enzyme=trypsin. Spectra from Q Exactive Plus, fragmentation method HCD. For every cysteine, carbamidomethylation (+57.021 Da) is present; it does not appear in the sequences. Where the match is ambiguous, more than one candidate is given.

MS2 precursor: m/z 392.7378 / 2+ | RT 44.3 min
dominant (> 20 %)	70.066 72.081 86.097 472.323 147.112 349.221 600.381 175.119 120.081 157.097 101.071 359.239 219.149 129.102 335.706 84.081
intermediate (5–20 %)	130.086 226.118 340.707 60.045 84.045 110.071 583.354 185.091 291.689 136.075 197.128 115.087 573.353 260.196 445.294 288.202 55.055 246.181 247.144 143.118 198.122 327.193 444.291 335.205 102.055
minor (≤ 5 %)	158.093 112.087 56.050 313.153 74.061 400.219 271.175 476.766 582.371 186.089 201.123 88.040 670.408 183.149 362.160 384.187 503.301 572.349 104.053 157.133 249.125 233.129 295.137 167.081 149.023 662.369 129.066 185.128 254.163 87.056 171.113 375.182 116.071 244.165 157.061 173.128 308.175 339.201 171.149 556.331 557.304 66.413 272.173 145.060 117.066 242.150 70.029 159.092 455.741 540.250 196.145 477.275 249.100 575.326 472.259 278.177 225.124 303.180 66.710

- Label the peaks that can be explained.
  a1 60.05, imm. P 70.07, imm. Q-NH3 84.05, imm. L/I 86.10, imm. Q 101.07, imm. R-NH3 112.09, a2 157.10, int. LA-CO 157.13, y1-NH3 158.09, b2-H2O 167.08, y1 175.12, b2 185.09, int. LA 185.13, int. PQ-CO 198.12, int. PQ 226.12, int. QL 242.15, y2-NH3 271.18, y2 288.20, b3-H2O 295.14, b3 313.15, int. PQL 339.20, y6-NH3++ 340.71, y6++ 349.22, y3 359.24, y4 472.32, y5-NH3 583.35, y5 600.38

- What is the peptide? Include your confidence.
  SPQLALR
ID confidence: 99%
Lower-ranked matches: none

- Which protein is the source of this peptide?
  UBX domain-containing protein 6 (Ubxn6, Q99PL6), residues 36 to 42.